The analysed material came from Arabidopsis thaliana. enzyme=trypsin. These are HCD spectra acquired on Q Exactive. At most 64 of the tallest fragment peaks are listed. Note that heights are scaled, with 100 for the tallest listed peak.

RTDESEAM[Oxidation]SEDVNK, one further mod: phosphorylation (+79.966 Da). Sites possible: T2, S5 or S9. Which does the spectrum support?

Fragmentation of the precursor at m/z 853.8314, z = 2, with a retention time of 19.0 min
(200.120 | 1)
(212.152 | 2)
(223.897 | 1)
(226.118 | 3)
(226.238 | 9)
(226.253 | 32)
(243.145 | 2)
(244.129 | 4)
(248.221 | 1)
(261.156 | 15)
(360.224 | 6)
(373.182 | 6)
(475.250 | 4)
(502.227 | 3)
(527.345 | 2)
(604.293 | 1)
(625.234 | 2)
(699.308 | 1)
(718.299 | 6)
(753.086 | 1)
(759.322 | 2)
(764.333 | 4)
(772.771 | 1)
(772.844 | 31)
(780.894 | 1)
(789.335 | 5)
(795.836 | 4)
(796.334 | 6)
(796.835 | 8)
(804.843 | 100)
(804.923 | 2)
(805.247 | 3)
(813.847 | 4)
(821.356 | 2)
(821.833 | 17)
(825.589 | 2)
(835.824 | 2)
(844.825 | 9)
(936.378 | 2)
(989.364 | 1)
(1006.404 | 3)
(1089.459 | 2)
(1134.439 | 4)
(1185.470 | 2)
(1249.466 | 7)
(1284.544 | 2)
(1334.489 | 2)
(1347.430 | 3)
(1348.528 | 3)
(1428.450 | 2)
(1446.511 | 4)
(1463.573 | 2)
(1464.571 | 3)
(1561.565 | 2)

A modification at S9 accounts for b6 at 718.299, b7 at 789.335 and b8 at 936.378, whereas one at S5 does not. ion(s): b3 at 373.182, b6 at 718.299 and b7 at 789.335 | fits: S9 | does not fit: T2. The modification is on S9: RTDESEAM[Oxidation]S[Phospho]EDVNK.

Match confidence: 99%
Ions assigned: 243.145 (y2-H2O), 244.129 (y2-NH3), 261.156 (y2), 360.224 (y3), 373.182 (b3), 475.250 (y4), 502.227 (b4), 604.293 (y5), 625.234 (b11-H3PO4++), 718.299 (b6), 789.335 (b7), 804.843 (prec-H3PO4++), 821.833 (prec-CH4SO++), 844.825 (prec-H2O++), 936.378 (b8), 989.364 (y8), 1134.439 (b10-H3PO4), 1249.466 (b11-H3PO4), 1334.489 (y11), 1347.430 (b11), 1348.528 (b12-H3PO4), 1446.511 (b12)